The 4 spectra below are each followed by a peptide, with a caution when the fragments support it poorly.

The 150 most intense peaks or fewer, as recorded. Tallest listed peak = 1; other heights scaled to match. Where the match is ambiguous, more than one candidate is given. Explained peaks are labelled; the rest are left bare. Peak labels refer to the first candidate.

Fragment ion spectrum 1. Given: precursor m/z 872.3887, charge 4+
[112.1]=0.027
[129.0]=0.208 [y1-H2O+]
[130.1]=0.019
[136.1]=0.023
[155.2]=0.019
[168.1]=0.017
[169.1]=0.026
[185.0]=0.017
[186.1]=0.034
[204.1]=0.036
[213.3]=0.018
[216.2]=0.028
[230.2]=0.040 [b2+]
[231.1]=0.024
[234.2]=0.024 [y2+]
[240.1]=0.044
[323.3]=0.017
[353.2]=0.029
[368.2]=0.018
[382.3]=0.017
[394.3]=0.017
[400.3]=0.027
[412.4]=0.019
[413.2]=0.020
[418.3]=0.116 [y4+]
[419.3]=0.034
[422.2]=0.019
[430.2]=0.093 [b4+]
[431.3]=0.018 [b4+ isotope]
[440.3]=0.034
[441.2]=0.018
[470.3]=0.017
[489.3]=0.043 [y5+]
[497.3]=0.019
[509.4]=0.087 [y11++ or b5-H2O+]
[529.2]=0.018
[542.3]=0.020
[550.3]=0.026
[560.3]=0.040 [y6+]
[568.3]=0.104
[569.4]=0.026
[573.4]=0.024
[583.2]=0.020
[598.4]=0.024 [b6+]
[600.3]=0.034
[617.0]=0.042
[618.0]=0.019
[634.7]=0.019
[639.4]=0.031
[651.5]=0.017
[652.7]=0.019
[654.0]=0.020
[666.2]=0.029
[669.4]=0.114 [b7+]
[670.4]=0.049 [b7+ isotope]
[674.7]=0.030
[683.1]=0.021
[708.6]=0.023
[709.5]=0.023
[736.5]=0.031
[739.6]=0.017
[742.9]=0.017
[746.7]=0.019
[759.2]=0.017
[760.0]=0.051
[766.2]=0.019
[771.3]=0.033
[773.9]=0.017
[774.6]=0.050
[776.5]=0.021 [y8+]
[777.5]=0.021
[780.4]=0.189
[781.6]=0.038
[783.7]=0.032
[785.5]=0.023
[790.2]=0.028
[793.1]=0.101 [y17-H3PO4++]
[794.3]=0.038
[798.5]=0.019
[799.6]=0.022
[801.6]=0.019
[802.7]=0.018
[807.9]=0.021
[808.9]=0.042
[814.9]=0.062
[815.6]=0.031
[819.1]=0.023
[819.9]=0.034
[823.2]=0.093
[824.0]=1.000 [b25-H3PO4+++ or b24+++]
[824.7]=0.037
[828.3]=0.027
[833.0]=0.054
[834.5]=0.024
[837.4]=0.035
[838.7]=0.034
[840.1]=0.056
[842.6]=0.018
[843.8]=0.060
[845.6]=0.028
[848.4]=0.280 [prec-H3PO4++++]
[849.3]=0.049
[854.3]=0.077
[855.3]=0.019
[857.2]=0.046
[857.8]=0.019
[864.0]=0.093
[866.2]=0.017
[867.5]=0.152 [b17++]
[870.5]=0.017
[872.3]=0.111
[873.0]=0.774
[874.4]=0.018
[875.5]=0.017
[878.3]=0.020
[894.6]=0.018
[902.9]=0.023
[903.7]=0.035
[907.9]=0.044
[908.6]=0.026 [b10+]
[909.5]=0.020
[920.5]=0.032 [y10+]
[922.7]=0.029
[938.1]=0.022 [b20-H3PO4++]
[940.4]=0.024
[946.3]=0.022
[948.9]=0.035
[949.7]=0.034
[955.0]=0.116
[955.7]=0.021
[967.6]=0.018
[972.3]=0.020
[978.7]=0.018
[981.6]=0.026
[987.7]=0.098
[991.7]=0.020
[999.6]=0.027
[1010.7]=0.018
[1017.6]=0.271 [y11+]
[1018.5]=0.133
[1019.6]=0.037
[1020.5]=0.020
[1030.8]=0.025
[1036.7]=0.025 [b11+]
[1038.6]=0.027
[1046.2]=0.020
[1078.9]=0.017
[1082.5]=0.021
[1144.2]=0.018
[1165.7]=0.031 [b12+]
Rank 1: KTEAPAAPAAQET[Phospho]KSDGAPAS[Phospho]DSKPGSSEAAPSSK 35% / KTEAPAAPAAQETKS[Phospho]DGAPAS[Phospho]DSKPGSSEAAPSSK 35% / KTEAPAAPAAQET[Phospho]KSDGAPASDS[Phospho]KPGSSEAAPSSK 15% / KTEAPAAPAAQETKS[Phospho]DGAPASDS[Phospho]KPGSSEAAPSSK 15%
The fragments leave the site open.

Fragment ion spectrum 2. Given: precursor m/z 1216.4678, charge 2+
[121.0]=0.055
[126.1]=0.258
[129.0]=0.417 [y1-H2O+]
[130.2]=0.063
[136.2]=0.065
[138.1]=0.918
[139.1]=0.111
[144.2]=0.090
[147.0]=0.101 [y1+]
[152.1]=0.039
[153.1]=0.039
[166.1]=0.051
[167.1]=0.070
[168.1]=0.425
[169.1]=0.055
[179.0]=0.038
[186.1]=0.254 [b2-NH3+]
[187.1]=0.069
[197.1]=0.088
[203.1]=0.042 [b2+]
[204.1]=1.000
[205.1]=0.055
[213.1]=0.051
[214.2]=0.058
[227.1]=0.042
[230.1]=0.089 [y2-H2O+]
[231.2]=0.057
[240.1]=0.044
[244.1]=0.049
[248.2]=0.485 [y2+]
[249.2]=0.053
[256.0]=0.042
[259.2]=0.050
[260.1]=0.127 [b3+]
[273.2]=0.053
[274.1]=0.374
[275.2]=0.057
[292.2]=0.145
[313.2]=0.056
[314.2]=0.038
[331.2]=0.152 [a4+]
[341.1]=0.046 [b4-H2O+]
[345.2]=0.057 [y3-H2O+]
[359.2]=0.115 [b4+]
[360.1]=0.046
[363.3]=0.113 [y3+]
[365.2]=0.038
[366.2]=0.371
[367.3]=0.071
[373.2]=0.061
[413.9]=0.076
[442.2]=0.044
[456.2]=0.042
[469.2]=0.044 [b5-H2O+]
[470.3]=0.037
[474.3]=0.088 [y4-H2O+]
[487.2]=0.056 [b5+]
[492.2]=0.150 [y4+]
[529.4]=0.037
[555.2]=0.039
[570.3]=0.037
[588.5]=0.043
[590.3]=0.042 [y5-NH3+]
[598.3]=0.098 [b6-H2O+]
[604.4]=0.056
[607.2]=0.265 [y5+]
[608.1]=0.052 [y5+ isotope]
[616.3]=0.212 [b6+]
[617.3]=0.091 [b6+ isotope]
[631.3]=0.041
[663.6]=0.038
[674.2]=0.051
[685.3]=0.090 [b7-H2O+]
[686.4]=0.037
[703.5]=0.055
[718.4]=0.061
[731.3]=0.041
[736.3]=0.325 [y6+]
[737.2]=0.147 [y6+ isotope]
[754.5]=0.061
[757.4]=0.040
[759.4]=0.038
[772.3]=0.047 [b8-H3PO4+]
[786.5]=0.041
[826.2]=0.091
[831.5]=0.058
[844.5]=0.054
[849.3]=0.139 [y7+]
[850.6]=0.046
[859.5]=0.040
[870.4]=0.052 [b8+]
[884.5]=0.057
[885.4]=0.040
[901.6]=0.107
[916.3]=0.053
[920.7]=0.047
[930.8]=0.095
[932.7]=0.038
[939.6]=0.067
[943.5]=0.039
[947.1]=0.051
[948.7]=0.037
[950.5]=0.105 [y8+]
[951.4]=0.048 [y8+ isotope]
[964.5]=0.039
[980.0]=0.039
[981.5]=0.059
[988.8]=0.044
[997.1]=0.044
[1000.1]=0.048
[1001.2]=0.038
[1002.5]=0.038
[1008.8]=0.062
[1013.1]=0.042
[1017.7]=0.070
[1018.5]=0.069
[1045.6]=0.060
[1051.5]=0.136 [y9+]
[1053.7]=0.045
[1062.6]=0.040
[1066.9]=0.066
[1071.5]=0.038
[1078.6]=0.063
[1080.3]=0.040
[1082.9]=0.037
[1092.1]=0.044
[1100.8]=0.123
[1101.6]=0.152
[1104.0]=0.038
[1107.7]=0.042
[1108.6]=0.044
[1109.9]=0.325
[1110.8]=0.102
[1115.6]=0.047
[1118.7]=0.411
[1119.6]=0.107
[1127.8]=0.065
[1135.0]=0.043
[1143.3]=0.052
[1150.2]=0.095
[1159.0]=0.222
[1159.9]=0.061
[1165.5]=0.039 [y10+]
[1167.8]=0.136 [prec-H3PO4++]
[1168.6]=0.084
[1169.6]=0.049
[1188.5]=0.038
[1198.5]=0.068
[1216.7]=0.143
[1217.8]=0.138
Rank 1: SDGVKESS[Phospho]ES[Phospho]TNTTIEDEDTK 45% / SDGVKESS[Phospho]EST[Phospho]NTTIEDEDTK 25% / SDGVKES[Phospho]SES[Phospho]TNTTIEDEDTK 15% / SDGVKES[Phospho]SEST[Phospho]NTTIEDEDTK 5%
The fragments leave the site open.

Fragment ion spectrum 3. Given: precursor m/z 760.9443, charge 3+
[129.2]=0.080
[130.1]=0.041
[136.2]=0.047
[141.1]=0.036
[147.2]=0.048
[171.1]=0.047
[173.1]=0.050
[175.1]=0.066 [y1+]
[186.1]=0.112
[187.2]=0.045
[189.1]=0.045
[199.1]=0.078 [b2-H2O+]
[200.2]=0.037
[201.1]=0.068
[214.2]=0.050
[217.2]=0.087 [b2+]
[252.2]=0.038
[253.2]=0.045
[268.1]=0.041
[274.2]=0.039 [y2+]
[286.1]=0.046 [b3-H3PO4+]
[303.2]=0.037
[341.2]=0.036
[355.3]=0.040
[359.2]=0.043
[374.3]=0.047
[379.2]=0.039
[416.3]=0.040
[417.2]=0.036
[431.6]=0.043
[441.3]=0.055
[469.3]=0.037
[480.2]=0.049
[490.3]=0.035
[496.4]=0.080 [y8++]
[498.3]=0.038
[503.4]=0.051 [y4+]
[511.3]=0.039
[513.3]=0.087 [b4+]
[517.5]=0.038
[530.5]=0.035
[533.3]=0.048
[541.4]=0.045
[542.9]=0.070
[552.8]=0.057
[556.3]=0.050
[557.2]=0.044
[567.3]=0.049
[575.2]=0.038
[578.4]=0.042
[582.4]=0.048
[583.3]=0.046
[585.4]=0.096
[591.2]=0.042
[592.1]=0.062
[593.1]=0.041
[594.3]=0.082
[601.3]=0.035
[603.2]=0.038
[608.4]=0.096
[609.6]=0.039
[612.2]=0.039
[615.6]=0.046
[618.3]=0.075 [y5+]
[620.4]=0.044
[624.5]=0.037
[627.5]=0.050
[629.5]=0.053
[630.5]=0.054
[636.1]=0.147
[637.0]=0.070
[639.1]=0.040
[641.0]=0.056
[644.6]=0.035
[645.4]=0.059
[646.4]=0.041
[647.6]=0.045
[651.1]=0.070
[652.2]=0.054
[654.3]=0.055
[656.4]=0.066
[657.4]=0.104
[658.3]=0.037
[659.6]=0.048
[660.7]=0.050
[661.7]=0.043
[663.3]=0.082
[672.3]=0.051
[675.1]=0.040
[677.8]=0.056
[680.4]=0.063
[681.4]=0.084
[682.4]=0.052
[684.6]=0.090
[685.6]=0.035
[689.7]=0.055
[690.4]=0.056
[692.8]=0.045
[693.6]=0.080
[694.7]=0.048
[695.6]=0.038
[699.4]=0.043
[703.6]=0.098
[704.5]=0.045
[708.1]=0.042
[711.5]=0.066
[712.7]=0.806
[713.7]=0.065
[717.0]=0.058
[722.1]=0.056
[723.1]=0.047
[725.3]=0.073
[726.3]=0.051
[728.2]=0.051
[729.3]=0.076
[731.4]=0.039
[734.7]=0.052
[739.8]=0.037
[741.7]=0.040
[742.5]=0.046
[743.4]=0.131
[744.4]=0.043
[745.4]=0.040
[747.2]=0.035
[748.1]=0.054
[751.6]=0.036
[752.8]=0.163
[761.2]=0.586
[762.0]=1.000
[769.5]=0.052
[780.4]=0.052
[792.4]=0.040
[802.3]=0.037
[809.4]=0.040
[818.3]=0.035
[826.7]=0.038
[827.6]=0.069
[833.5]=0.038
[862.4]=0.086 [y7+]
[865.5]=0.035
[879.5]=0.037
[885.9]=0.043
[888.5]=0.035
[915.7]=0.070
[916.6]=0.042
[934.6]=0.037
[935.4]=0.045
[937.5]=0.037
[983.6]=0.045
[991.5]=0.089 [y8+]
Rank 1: ESS[Phospho]ES[Phospho]TNTT[Phospho]IEDEDTKVR 25% / ESS[Phospho]ES[Phospho]TNT[Phospho]TIEDEDTKVR 10% / ESS[Phospho]ES[Phospho]T[Phospho]NTTIEDEDTKVR 10% / ES[Phospho]SES[Phospho]TNTT[Phospho]IEDEDTKVR 10%
The fragments leave the site open.

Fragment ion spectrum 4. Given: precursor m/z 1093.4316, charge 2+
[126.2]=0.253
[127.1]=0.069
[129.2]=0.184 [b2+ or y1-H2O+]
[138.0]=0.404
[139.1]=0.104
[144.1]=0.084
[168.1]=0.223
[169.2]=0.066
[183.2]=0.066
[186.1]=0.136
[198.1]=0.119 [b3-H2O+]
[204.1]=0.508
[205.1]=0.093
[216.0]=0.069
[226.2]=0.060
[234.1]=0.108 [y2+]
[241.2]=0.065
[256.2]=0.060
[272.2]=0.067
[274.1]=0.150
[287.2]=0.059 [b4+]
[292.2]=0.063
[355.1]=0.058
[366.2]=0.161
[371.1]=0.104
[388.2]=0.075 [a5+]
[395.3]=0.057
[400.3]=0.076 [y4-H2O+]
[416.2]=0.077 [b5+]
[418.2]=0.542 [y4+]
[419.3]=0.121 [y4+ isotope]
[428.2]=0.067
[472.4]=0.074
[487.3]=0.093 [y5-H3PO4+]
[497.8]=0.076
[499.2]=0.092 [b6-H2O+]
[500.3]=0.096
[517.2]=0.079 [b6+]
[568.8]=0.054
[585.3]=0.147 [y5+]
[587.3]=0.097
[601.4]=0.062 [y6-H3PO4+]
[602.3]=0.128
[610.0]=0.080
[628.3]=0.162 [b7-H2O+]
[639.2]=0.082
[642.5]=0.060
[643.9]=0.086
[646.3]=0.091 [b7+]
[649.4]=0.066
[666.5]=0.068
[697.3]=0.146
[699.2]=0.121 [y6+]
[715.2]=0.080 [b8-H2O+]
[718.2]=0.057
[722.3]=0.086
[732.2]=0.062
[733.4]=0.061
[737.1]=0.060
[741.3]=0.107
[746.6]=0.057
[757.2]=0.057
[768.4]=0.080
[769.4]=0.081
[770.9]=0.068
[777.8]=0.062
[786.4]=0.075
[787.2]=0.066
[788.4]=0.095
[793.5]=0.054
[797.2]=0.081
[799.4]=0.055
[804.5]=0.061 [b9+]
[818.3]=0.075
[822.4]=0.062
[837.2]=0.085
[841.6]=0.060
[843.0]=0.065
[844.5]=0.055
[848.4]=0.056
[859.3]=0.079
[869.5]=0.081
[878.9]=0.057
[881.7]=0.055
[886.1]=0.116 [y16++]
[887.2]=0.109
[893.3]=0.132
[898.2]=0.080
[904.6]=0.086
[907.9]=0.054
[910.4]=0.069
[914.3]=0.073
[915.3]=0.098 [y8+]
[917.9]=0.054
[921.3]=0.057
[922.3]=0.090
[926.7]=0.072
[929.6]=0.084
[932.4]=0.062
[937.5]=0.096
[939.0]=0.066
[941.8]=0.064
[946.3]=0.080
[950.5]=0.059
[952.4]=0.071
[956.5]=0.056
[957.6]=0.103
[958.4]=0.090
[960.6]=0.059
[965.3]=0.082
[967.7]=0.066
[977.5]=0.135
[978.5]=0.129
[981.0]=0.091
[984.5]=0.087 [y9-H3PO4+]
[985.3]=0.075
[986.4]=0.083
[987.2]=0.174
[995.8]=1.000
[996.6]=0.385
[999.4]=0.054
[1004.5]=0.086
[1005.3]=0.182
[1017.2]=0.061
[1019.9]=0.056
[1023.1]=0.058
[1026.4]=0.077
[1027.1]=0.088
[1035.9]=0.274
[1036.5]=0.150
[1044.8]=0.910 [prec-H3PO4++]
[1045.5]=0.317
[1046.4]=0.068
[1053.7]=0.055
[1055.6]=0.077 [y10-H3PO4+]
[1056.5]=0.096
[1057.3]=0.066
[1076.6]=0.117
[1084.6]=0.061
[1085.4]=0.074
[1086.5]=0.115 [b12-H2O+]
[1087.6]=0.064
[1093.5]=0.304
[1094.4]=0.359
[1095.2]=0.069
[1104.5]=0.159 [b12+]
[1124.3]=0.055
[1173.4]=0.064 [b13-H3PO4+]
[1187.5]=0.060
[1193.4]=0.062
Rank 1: AGSAETESATKAS[Phospho]TDNS[Phospho]PSSK 65% / AGSAETESATKAST[Phospho]DNS[Phospho]PSSK 10% / AGSAETES[Phospho]ATKASTDNS[Phospho]PSSK 10% / AGSAETESAT[Phospho]KASTDNS[Phospho]PSSK 5%
The fragments leave the site open.

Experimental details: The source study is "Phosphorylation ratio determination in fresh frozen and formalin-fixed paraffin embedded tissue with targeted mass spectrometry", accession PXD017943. The specimen is from Homo sapiens. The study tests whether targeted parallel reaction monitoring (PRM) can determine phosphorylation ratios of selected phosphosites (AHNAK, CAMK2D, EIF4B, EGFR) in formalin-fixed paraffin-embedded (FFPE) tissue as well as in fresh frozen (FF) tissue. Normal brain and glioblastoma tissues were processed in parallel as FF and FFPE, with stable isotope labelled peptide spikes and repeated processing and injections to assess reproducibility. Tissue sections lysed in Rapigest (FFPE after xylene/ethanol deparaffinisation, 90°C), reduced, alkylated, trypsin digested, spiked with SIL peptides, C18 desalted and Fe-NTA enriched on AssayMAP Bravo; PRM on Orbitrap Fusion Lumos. Instrument = Orbitrap Fusion Lumos. Fragment masses are of low resolution, good to about 0.5 m/z.